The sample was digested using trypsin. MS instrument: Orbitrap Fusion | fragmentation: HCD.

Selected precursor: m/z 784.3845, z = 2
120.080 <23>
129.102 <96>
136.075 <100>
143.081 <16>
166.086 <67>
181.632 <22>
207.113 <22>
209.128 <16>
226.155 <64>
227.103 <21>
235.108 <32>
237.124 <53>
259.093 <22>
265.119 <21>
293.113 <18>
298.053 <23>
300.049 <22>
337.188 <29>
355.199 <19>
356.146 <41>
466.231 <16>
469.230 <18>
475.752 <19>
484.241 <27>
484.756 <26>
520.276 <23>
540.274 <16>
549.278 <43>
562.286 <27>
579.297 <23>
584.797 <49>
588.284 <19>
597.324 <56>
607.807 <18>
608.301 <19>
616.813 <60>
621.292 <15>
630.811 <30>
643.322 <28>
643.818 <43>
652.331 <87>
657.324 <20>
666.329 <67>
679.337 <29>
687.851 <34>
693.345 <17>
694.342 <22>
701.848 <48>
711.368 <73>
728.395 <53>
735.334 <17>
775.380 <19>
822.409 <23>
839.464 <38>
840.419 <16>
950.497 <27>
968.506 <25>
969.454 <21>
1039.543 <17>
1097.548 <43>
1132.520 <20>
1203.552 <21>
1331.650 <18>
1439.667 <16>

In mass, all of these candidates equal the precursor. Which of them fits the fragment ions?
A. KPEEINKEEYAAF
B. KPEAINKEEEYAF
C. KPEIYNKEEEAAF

KPEEINKEEYAAF, choice A.

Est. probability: 99%
Annotation:
* 120.080 = Imm-F
* 136.075 = Imm-Y
* 143.081 = int(AA)
* 166.086 = y1
* 207.113 = int(YA-CO)
* 209.128 = b2-NH3
* 226.155 = b2
* 227.103 = int(PE)
* 235.108 = int(YA)
* 237.124 = y2
* 259.093 = int(EE)
* 265.119 = int(EY-CO)
* 293.113 = int(EY)
* 337.188 = b3-H2O
* 355.199 = b3
* 356.146 = int(PEE)
* 466.231 = b4-H2O
* 469.230 = int(PEEI)
* 475.752 = b8-H2O 2+
* 484.241 = b4
* 484.756 = b8 2+
* 540.274 = b9-H2O 2+
* 549.278 = b9 2+
* 597.324 = b5
* 630.811 = b10 2+
* 657.324 = b11-H2O 2+
* 666.329 = b11 2+
* 694.342 = b6-NH3
* 701.848 = b12 2+
* 711.368 = b6
* 775.380 = parent-H2O 2+
* 839.464 = b7
* 950.497 = b8-H2O
* 968.506 = b8
* 1097.548 = b9
* 1331.650 = b11
* 1439.667 = y12